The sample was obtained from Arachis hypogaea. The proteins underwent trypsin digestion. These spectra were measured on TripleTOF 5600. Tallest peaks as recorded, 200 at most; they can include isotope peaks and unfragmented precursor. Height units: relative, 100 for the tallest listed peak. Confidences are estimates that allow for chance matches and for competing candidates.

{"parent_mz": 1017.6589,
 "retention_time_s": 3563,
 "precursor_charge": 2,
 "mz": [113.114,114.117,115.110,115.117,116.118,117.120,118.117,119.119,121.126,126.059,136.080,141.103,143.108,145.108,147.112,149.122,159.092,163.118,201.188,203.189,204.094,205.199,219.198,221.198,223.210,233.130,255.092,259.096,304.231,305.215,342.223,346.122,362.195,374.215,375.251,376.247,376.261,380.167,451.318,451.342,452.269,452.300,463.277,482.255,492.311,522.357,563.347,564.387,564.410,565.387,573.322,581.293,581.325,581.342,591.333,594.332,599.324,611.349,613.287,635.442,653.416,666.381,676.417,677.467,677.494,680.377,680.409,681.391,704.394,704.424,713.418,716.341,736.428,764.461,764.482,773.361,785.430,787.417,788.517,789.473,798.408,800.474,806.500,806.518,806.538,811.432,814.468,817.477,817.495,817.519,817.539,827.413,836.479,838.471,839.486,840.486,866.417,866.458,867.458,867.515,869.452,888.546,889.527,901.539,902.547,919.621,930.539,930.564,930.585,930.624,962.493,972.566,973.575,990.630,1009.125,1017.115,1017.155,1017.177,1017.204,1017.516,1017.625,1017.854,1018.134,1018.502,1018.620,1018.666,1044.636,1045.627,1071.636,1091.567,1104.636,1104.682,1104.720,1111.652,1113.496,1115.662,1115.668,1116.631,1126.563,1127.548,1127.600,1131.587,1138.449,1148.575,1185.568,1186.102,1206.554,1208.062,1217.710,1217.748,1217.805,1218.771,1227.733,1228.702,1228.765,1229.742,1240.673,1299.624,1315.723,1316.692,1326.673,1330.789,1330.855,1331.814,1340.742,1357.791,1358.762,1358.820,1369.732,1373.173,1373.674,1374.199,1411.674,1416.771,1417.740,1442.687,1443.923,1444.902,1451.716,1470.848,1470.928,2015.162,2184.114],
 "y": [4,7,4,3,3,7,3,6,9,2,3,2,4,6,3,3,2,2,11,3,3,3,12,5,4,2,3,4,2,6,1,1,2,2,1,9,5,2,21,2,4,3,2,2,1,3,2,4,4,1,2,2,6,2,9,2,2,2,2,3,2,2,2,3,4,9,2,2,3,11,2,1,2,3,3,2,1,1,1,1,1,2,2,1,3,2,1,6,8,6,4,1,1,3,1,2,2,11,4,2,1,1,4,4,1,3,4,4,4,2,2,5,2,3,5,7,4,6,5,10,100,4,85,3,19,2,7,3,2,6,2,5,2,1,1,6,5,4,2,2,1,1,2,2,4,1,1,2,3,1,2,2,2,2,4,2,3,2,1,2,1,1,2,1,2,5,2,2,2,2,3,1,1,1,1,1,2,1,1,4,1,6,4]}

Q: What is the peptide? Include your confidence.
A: [iTRAQ8plex]-ASQLLLNAIEILK[iTRAQ8plex] (secure, 99%)

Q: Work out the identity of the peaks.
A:
- 451.318: y1
- 704.424: b4
- 591.333: b3
- 376.247: b1
- 114.117: reporter
- 1044.636: b7
- 117.120: reporter
- 119.119: reporter
- 817.519: b5
- 1104.682: y7
- 1115.668: b8
- 1357.791: b10
- 1009.125: prec-NH3++
- 113.114: reporter
- 564.410: y2
- 115.110: reporter
- 1228.765: b9
- 930.585: b6
- 677.494: y3
- 990.630: y6
- 115.117: reporter
- 919.621: y5
- 116.118: reporter
- 118.117: reporter
- 806.538: y4
- 573.322: b3-H2O
- 463.277: b2
- 1330.855: y9
- 800.474: b5-NH3
- 1443.923: y10
- 563.347: a3
- 788.517: y4-H2O
Apparently also in the isolation window: [iTRAQ8plex]-FEVWPYLETYTEDVAHELAK[iTRAQ8plex] [z=3] - y2 522.357, b2 581.325, y3 635.442, y4 764.482, y5 901.539, y7 1071.636